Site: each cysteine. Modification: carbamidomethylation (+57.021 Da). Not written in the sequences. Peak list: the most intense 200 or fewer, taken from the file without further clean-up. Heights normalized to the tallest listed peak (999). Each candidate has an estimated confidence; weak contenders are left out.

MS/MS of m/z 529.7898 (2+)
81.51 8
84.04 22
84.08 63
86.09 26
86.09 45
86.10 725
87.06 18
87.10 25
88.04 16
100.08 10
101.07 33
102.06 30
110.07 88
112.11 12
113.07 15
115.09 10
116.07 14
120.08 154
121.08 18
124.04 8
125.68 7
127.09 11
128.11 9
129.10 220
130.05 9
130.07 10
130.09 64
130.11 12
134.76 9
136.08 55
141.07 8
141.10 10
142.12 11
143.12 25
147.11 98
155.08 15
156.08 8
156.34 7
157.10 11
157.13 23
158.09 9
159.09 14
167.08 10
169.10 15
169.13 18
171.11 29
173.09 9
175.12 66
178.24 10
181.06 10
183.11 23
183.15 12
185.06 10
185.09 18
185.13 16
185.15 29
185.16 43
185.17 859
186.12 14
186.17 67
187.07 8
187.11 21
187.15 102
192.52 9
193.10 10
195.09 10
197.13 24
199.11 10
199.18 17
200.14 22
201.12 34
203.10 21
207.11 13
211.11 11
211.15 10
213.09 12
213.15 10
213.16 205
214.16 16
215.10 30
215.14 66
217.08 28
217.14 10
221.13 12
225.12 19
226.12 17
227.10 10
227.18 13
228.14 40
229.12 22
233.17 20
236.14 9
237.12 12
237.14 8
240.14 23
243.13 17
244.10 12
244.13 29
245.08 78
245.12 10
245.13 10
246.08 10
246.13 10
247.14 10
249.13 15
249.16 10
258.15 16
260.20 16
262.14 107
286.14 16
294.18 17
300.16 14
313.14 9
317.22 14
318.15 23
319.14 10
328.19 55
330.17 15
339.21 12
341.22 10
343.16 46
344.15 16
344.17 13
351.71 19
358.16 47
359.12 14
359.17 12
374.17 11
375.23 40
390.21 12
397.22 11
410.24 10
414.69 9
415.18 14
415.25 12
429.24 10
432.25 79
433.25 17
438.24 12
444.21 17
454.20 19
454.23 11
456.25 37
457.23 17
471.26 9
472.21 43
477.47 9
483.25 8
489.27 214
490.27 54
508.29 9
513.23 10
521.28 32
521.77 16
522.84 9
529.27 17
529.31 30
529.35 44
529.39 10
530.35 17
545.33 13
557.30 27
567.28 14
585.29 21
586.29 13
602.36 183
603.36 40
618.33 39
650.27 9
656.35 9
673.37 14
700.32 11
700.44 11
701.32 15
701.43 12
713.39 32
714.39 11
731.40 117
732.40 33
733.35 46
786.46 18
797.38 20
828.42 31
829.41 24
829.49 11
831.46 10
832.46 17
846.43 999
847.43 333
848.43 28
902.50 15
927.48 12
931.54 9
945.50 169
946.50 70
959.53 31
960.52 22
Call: LVDELGGLDK
Probability: 99%
Modified residues: none | Precursor mass error: -0.5 ppm | Intensity explained: 69% | Bond coverage: 9 of 9 | Order taken from the database: none
Peak identities: {"84.04": "imm E-H2O", "84.08": "imm K-NH3", "86.10": "imm L/I", "87.10": "imm L/I iso1", "88.04": "imm D", "102.06": "imm E", "129.10": "y1-H2O", "130.09": "y1-NH3", "143.12": "internal-LG-CO", "147.11": "y1", "171.11": "internal-LG", "185.17": "a2", "186.17": "a2 iso1", "187.11": "internal-VD-CO", "201.12": "internal-LD-CO", "213.16": "b2", "214.16": "b2 iso1", "215.10": "internal-VD", "217.08": "internal-DE-CO", "225.12": "internal-EL-H2O", "228.14": "internal-LGG", "229.12": "internal-LD", "243.13": "internal-EL", "244.13": "y2-H2O", "245.08": "internal-DE", "245.12": "y2-NH3", "246.08": "internal-DE iso1", "262.14": "y2", "286.14": "internal-GLD", "300.16": "internal-ELG", "328.19": "b3", "341.22": "internal-LGGL", "343.16": "internal-GGLD", "344.15": "internal-VDE", "344.17": "internal-GGLD iso1", "358.16": "internal-DEL", "359.17": "internal-DEL iso1", "375.23": "y3", "415.18": "internal-DELG", "429.24": "a4", "432.25": "y4", "433.25": "y4 iso1", "457.23": "b4", "471.26": "y5-H2O", "489.27": "y5", "490.27": "y5 iso1", "521.28": "p-NH3²⁺", "602.36": "y6", "603.36": "y6 iso1", "713.39": "y7-H2O", "714.39": "y7-H2O iso1", "731.40": "y7", "732.40": "y7 iso1", "828.42": "y8-H2O", "829.41": "y8-NH3", "846.43": "y8", "847.43": "y8 iso1", "848.43": "y8 iso2", "927.48": "y9-H2O", "945.50": "y9", "946.50": "y9 iso1"}
Looks chimeric with: TLLDIDNTR/2 at m/z 530.78, with y1 175.12, b2 215.14, y3 390.21, y5 618.33, y6 733.35, y8 959.53

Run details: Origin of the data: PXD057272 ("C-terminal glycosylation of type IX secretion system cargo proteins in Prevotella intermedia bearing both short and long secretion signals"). Taxonomy: Prevotella intermedia ATCC 25611 = DSM 20706. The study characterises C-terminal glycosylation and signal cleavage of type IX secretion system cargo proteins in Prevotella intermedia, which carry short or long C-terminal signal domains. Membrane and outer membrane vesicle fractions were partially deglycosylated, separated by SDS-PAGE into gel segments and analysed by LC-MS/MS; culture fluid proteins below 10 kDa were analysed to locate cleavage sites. Conditions of this sample: strain: ATCC 25611; medium: brain-heart infusion and tryptic soy broth with hemin, vitamin K and cysteine; time: 24 h growth. Cleavage enzyme: trypsin. Instrument for these spectra: Orbitrap Fusion Lumos.